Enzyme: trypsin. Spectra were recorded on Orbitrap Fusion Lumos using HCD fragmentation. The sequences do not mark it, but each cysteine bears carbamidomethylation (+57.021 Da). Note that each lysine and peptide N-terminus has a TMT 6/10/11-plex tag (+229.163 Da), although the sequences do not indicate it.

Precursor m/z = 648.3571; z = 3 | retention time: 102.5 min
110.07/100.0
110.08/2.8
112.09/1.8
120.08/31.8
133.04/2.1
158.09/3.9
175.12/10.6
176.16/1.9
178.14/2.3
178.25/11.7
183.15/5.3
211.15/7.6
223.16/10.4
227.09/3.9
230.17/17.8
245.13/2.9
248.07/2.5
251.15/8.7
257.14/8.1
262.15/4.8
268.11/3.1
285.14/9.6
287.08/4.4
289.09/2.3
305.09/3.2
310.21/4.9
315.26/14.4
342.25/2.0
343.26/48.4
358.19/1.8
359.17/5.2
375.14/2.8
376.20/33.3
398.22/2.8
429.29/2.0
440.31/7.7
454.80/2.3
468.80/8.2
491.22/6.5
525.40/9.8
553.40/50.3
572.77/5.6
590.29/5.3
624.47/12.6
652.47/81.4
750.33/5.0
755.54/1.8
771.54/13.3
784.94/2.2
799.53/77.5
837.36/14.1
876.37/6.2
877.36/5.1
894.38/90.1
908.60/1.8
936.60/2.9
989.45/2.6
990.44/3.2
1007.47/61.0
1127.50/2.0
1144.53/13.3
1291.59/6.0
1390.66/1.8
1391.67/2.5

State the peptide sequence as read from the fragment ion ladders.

The precursor, m/z 648.3571 with charge state 3+, has neutral mass 1942.049 Da.

The y ladder begins at 19.018 (water plus a proton) and is read from the C-terminus:
y1 175.12: +156.10 = R
y2 262.15: +87.03 = S
y3 376.20: +114.05 = N
y4 491.22: +115.02 = D
y5 590.29: +99.07 = V
y6 750.33: +160.04 = C(+57.02)
y7 837.36: +87.03 = S
y8 894.38: +57.02 = G
y9 1007.47: +113.09 = L/I
y10 1144.53: +137.06 = H
y11 1291.59: +147.06 = F
y12 1390.66: +99.07 = V
MH+ exceeds the last y ion by 552.40, corresponding to an open gap

b series (read from the N-terminus; start 1.007, a proton):
b1 343.26: +342.25 = L/I with the terminal +229.16
b2 440.31: +97.05 = P
b3 553.40: +113.09 = L/I
b4 652.47: +99.07 = V
b5 799.53: +147.06 = F
b6 936.60: +137.07 = H

The peptide in the match is LPLVFHLGSCVDNSR, at 1942.030 Da by calculation. The mass differences alone cannot distinguish L from I.

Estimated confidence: 99%
Ions assigned: y1 +R (175.12), y2 +S (262.15), y3 +N (376.20), y4 +D (491.22), y5 +V (590.29), y6 +C (750.33), y7 +S (837.36), y8 +G (894.38), y9 +L (1007.47), y10 +H (1144.53), y10²⁺ (572.77), y11 +F (1291.59), y12 +V (1390.66), b1 +L (343.26), b2 +P (440.31), b3 +L (553.40), b4 +V (652.47), b5 +F (799.53), b6 +H (936.60), b6²⁺ (468.80), y1-NH3 (158.09), y2-NH3 (245.13), y3-H2O (358.19), y3-NH3 (359.17), y8-H2O (876.37), y8-NH3 (877.36), y9-H2O (989.45), y9-NH3 (990.44), y10-NH3 (1127.50), a1 (315.26), a3 (525.40), a4 (624.47), a5 (771.54), a6 (908.60), internal-PL-CO (183.15), internal-PL (211.15), internal-HL-CO (223.16), internal-SC (248.07), internal-HL (251.15), internal-FH-CO (257.14), internal-FH (285.14), internal-GSC-H2O (287.08), internal-GSC (305.09), internal-PLV (310.21), internal-CVD (375.14), internal-FHL (398.22), H immonium (110.07), R-NH3 immonium (112.09), F immonium (120.08), C(cam) immonium (133.04), intact tag (230.17), y12 isotope (1391.67)